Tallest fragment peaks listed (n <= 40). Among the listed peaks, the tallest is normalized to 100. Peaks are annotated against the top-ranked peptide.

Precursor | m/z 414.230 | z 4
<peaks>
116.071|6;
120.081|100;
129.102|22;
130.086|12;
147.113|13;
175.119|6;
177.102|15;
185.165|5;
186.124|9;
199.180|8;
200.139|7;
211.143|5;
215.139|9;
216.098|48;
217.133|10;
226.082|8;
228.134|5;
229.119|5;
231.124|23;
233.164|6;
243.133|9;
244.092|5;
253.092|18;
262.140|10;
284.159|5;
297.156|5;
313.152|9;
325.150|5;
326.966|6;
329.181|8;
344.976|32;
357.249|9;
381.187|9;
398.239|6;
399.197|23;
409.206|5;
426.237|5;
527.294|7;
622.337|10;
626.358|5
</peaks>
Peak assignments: 147.113 y1, 262.140 y2, 399.197 y3, 527.294 y4, 626.358 y5, 216.098 b2, 329.181 b3, 426.237 b4, 129.102 y1-H2O, 130.086 y1-NH3, 381.187 y3-H2O, 409.206 b4-NH3, 398.239 a4, 200.139 int(NI-CO), 211.143 int(IP), 215.139 int(LE-CO), 226.082 int(EN-H2O), 228.134 int(NI), 243.133 int(LE), 244.092 int(EN), 253.092 int(HD), 120.081 Imm-F
Peptide candidates:
  TNIPFLENVVKHDK, probability 0.99
Mods: none; Elemental formula: C75H120N20O22; Monoisotopic mass: 1652.8886 Da; Matched intensity: 66%; Backbone bonds with an ion: 8 of 13; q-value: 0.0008; Species: Priestia megaterium; Order taken from the database: T1-N2, F5-V9

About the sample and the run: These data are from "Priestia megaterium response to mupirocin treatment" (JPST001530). The sample was taken from Priestia megaterium NBRC 15308 = ATCC 14581. The study examines the expression of two isoleucyl-tRNA synthetase genes (ileS1, constitutive; ileS2, stress-induced and conferring mupirocin resistance) in Priestia megaterium. Cells were grown under control conditions and with mupirocin, and their proteomes were analysed. Recorded for this sample: strain: NBRC 15308 (ATCC 14581). The sample was digested using trypsin. MS used: Q Exactive.